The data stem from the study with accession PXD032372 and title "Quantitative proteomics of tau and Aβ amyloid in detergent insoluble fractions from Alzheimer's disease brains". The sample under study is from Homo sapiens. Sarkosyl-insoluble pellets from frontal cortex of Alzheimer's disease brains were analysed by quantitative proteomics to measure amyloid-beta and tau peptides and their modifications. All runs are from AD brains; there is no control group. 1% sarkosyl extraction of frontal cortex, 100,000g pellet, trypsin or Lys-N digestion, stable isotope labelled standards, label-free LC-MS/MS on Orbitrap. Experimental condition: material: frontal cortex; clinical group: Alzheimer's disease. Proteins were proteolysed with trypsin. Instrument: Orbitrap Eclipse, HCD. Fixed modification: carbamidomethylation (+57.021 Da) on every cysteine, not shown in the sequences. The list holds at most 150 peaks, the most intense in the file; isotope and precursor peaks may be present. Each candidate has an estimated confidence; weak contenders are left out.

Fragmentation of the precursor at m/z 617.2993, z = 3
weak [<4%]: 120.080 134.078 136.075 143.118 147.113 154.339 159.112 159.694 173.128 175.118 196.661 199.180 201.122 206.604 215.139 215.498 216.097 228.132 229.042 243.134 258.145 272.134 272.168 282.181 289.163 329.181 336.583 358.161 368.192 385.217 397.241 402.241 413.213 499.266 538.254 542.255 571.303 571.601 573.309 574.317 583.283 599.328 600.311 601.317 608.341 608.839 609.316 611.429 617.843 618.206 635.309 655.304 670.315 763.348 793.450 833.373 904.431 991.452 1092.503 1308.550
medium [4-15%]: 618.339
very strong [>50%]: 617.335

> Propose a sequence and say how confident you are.
VSLLEDTTSAYQEHEK (prob. 99%)

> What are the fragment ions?
147.113 -> y1 | 413.213 -> y3 | 542.255 -> y4 | 670.315 -> y5 | 833.373 -> y6 | 904.431 -> y7 | 991.452 -> y8 | 1092.503 -> y9 | 1308.550 -> y11 | 258.145 -> y2-H2O | 282.181 -> b3-H2O | 159.112 -> a2 | 136.075 -> immonium Y